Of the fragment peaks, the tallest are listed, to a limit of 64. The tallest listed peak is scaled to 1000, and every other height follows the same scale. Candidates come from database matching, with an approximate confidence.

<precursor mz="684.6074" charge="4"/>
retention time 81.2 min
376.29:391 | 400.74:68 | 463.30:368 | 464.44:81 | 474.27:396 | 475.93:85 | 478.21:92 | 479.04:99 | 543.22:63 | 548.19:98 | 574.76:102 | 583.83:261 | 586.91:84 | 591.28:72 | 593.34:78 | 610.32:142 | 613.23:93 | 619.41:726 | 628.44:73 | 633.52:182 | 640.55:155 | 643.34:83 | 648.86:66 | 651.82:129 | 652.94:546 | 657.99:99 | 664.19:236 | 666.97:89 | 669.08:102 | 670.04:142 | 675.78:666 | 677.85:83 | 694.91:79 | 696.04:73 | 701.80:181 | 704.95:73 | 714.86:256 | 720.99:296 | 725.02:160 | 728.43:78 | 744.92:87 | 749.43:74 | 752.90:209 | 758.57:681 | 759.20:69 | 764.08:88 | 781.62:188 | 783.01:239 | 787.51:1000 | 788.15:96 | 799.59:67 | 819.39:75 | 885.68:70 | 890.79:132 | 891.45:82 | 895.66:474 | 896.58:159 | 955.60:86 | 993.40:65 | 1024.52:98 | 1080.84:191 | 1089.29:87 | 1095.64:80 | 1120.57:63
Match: [+229.1629]-EALGQAGVSETDNSSQDALGLSK[+229.1629]
Probability: 90%
Modified residues: a TMT 6/10/11-plex tag on the N-terminus and a TMT 6/10/11-plex tag on K23 | Precursor error: -0.8 ppm | Share of listed intensity explained: 15% | Organism: Homo sapiens | Measured neutral mass: 2734.400 Da | Order taken from the database: E1-L3, G4-Q5, A6-V8, S9-E10, T11-L19
Fragment ions:
376.29:391 (y1) | 400.74:68 (unknown) | 463.30:368 (y2) | 464.44:81 (y2 M+1) | 474.27:396 (unknown) | 475.93:85 (unknown) | 478.21:92 (unknown) | 479.04:99 (unknown) | 543.22:63 (b3) | 548.19:98 (unknown) | 574.76:102 (unknown) | 583.83:261 (unknown) | 586.91:84 (unknown) | 591.28:72 (unknown) | 593.34:78 (unknown) | 610.32:142 (unknown) | 613.23:93 (unknown) | 619.41:726 (unknown) | 628.44:73 (unknown) | 633.52:182 (y4) | 640.55:155 (unknown) | 643.34:83 (unknown) | 648.86:66 (unknown) | 651.82:129 (unknown) | 652.94:546 (unknown) | 657.99:99 (unknown) | 664.19:236 (unknown) | 666.97:89 (unknown) | 669.08:102 (unknown) | 670.04:142 (unknown) | 675.78:666 (unknown) | 677.85:83 (unknown) | 694.91:79 (unknown) | 696.04:73 (unknown) | 701.80:181 (unknown) | 704.95:73 (unknown) | 714.86:256 (unknown) | 720.99:296 (unknown) | 725.02:160 (unknown) | 728.43:78 (b5) | 744.92:87 (unknown) | 749.43:74 (unknown) | 752.90:209 (unknown) | 758.57:681 (unknown) | 759.20:69 (unknown) | 764.08:88 (unknown) | 781.62:188 (unknown) | 783.01:239 (y13 2+) | 787.51:1000 (unknown) | 788.15:96 (unknown) | 799.59:67 (unknown) | 819.39:75 (unknown) | 885.68:70 (unknown) | 890.79:132 (unknown) | 891.45:82 (unknown) | 895.66:474 (unknown) | 896.58:159 (unknown) | 955.60:86 (b8) | 993.40:65 (unknown) | 1024.52:98 (b9-H2O) | 1080.84:191 (b20 2+) | 1089.29:87 (unknown) | 1095.64:80 (unknown) | 1120.57:63 (unknown)

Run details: Organism(s): Homo sapiens. The sample: fraction: 17. For digestion, trypsin was used. These are CID spectra acquired on Orbitrap Fusion Lumos. Fragments were measured at unit resolution, so match them within 0.5 m/z.